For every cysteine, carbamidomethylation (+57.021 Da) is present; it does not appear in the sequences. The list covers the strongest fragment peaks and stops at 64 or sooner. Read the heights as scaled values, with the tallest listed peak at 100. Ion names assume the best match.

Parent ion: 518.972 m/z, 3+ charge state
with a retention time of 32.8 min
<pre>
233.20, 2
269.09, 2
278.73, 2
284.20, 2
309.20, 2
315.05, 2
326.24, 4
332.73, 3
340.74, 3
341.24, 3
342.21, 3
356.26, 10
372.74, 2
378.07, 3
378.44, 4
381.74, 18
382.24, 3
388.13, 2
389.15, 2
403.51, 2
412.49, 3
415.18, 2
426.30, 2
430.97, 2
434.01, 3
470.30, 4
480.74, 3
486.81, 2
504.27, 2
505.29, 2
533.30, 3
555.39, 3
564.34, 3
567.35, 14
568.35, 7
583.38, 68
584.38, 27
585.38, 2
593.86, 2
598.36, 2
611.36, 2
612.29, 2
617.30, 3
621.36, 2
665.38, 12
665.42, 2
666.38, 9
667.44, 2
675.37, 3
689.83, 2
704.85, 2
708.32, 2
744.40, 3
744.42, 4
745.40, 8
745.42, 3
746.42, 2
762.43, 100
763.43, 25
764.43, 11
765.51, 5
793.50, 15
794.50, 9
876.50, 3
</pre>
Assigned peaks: [(340.74, "b(6)(2+)"), (356.26, "b(3)"), (381.74, "y(6)(2+)"), (470.30, "b(4)"), (486.81, "y(8)(2+)"), (564.34, "y(4)"), (583.38, "b(5)"), (584.38, "b(5) M+1"), (665.38, "y(5)"), (745.40, "y(6)-NH3"), (762.43, "y(6)"), (763.43, "y(6) M+1"), (793.50, "b(7)"), (794.50, "b(7) M+1")]
Sequence: NIKNIPIPTLREF
Certainty: confident, 99%
Calculated monoisotopic mass: 1553.8930 Da | Share of listed intensity explained: 66% | Protein match: Tropomodulin-2 (TMOD2, Q9NZR1) | Protein's organism: Homo sapiens | Precursor neutral mass: 1553.894 Da | Peptide ends: one end was not made by the enzyme

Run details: Species: Homo sapiens. Sample details: material: neural retina; clinical group: healthy (no visual impairment). enzyme=chymotrypsin. Acquisition instrument: timsTOF Pro 2. Fragment m/z values are accurate only to about 0.5.